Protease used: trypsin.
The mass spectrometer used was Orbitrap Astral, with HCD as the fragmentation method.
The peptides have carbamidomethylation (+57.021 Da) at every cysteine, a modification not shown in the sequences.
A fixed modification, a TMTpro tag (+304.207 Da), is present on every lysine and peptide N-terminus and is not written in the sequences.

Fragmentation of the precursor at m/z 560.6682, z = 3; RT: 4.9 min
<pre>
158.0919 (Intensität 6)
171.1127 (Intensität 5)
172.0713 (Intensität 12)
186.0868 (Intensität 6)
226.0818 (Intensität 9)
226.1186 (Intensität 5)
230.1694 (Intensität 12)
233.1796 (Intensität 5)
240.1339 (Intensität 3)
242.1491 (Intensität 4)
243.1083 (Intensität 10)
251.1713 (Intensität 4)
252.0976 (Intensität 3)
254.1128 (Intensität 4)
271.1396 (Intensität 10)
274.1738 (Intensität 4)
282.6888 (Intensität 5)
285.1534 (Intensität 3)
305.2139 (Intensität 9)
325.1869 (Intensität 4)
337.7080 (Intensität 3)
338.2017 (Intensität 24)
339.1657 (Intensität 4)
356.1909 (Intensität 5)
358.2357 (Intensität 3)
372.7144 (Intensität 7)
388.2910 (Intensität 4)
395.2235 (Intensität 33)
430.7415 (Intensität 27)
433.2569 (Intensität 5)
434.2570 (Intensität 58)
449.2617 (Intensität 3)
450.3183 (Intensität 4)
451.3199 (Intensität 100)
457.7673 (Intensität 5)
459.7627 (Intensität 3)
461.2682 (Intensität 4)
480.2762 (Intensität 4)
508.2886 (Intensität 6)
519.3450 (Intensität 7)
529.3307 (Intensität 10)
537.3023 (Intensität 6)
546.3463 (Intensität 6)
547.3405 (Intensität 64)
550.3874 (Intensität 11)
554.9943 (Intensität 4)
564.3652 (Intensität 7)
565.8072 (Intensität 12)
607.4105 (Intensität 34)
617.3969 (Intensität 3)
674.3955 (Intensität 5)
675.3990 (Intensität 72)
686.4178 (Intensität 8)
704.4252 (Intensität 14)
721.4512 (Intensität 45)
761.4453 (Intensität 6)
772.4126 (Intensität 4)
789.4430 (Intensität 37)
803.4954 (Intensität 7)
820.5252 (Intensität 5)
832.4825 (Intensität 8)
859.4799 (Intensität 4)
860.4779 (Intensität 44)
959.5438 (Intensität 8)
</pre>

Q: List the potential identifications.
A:
* EIQNAVNGVK (0.99)

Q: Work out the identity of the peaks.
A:
m/z 451.3199: y1
m/z 550.3874: y2
m/z 607.4105: y3
m/z 721.4512: y4
m/z 820.5252: y5
m/z 434.2570: b1
m/z 547.3405: b2
m/z 675.3990: b3
m/z 789.4430: b4
m/z 860.4779: b5
m/z 959.5438: b6
m/z 704.4252: y4-17
m/z 803.4954: y5-17
m/z 529.3307: b2-18
m/z 772.4126: b4-17
m/z 519.3450: a2
m/z 761.4453: a4
m/z 832.4825: a5
m/z 554.9943: prec-17^3
m/z 158.0919: internal NA-28
m/z 171.1127: internal AV
m/z 172.0713: internal NG
m/z 186.0868: internal NA
m/z 242.1491: internal IQ
m/z 243.1083: internal QN
m/z 271.1396: internal VNG
m/z 285.1534: internal NAV
m/z 356.1909: internal IQN
m/z 305.2139: cleaved tag

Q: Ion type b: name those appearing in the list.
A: b1, b2, b3, b4, b5 and b6.

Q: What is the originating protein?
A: Clusterin (CLU, P10909), residues 45 to 54.